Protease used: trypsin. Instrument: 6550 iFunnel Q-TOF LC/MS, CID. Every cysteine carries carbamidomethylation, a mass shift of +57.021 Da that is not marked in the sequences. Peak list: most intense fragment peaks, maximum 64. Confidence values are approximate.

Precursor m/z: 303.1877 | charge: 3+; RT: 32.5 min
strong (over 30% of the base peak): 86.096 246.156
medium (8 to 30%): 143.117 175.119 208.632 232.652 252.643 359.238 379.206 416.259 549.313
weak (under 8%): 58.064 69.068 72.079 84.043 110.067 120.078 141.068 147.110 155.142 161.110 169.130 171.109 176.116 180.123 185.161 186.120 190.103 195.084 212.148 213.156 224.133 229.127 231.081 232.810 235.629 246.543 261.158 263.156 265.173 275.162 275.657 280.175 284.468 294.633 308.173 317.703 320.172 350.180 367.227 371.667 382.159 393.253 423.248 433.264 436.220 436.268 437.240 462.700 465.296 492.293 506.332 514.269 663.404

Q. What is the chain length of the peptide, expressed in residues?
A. It contains 9 residues.

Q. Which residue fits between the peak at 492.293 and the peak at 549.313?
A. Taking the difference yields 57.020, in agreement with glycine (G), residue mass 57.021.

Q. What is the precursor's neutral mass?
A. First m/z − 1.00728, then × 3: 906.541 Da.

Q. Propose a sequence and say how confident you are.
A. LIHGAGIAR
Assignment confidence: 85%

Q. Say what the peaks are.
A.
mz,ion
86.10,immonium L/I
175.12,y(1)+
180.12,y(3)++
208.63,y(4)++
229.13,y(2)-NH3+
246.16,y(2)+
275.16,b(6)++
308.17,int IHG
359.24,y(3)+
367.23,b(8)++
379.21,int IHGA
416.26,y(4)+
492.29,b(5)+
549.31,b(6)+

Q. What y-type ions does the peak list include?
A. y1, y2, y3 and y4.